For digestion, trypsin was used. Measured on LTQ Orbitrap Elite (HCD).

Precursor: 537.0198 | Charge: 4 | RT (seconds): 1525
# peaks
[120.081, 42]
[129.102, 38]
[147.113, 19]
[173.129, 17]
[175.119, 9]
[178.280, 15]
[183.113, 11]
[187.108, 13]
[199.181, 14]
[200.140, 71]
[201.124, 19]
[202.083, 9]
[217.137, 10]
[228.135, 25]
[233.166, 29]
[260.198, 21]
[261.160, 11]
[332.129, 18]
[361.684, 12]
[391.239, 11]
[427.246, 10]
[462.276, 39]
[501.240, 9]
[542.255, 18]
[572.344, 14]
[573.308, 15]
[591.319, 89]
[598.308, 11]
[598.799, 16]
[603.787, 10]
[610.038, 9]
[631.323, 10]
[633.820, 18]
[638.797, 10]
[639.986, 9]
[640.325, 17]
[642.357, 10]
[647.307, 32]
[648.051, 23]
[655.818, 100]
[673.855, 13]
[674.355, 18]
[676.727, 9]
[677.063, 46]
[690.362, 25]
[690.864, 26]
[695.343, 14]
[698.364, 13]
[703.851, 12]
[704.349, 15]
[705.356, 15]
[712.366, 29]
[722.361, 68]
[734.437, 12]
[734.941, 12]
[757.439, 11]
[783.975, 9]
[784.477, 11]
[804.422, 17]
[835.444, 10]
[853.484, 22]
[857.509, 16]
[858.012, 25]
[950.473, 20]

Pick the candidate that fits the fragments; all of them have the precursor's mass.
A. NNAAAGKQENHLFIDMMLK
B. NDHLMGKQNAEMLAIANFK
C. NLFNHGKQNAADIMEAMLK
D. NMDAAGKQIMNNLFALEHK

NLFNHGKQNAADIMEAMLK, choice C. Matching b and y ions: 4 for A, 1 for B, 14 for C and 2 for D.

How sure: almost certain
Fragment matches: 120.08 imm. F, 129.10 y1-H2O+, 147.11 y1+, 200.14 a2+, 228.14 b2+, 233.17 int. LF-CO, 260.20 y2+, 261.16 int. LF, 332.13 int. MEA, 361.68 y6++, 391.24 y3+, 462.28 y4+, 573.31 y5-H2O+, 591.32 y5+, 598.31 b11++, 639.99 y17+++, 640.33 y17+++ iso1, 647.31 b12-NH3++, 655.82 b12++, 703.85 b13-NH3++, 704.35 y6-H2O+, 712.37 b13++, 722.36 y6+, 835.44 y7+, 950.47 y8+